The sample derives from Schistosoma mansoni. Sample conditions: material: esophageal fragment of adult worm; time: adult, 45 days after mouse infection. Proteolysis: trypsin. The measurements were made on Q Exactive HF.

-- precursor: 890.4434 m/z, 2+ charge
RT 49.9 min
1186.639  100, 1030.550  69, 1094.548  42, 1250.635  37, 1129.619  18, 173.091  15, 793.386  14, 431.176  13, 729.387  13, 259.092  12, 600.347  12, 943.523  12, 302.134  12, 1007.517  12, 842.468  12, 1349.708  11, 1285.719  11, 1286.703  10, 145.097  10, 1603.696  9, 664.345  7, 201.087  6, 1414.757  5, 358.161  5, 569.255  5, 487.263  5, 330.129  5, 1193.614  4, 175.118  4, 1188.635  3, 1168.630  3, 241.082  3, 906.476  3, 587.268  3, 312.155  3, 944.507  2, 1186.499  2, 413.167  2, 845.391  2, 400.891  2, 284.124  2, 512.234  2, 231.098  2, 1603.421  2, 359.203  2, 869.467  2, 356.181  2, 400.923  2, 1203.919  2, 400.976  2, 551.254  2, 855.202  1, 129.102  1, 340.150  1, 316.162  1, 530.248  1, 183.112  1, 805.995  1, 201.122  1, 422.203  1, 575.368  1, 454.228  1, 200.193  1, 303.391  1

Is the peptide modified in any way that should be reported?
Reportable modification: yes; oxidation on M15.

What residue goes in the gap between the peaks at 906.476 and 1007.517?
Gap: 101.041 | Match: threonine (T) | Residue mass: 101.048

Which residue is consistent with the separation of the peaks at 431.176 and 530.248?
A residue mass of 99.068, that of valine (V), matches the observed gap of 99.072.

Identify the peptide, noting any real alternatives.
TAEEVGVSTIELQTM[Oxidation]R
Posterior probability: 99%

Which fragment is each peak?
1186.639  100 [y11-CH4SO], 1030.550  69 [y9-CH4SO], 1094.548  42 [y9], 1250.635  37 [y11], 1129.619  18 [y10-CH4SO], 173.091  15 [b2], 793.386  14 [y6], 431.176  13 [b4], 729.387  13 [y6-CH4SO], 259.092  12 [?], 600.347  12 [y5-CH4SO], 943.523  12 [y8-CH4SO], 302.134  12 [b3], 1007.517  12 [y8], 842.468  12 [y7-CH4SO], 1349.708  11 [y12], 1285.719  11 [?], 1286.703  10 [?], 145.097  10 [a2], 1603.696  9 [?], 664.345  7 [y5], 201.087  6 [?], 1414.757  5 [y13-CH4SO], 358.161  5 [int(EEV)], 569.255  5 [b6-H2O], 487.263  5 [y4-CH4SO], 330.129  5 [int(AEE)], 1193.614  4 [y10], 175.118  4 [y1], 1188.635  3 [?], 1168.630  3 [?], 241.082  3 [?], 906.476  3 [y7], 587.268  3 [b6], 312.155  3 [?], 944.507  2 [?], 1186.499  2 [?], 413.167  2 [b4-H2O], 845.391  2 [?], 400.891  2 [?], 284.124  2 [b3-H2O], 512.234  2 [b5-H2O], 231.098  2 [?], 1603.421  2 [?], 359.203  2 [y3-CH4SO], 869.467  2 [?], 356.181  2 [?], 400.923  2 [?], 1203.919  2 [?], 400.976  2 [?], 551.254  2 [y4], 855.202  1 [?], 129.102  1 [?], 340.150  1 [int(EEV-H2O)], 316.162  1 [?], 530.248  1 [b5], 183.112  1 [?], 805.995  1 [?], 201.122  1 [?], 422.203  1 [?], 575.368  1 [?], 454.228  1 [?], 200.193  1 [?], 303.391  1 [?]

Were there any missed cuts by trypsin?
Zero missed sites.

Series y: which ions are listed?
y1, y4, y5, y6, y7, y8, y9, y10, y11 and y12.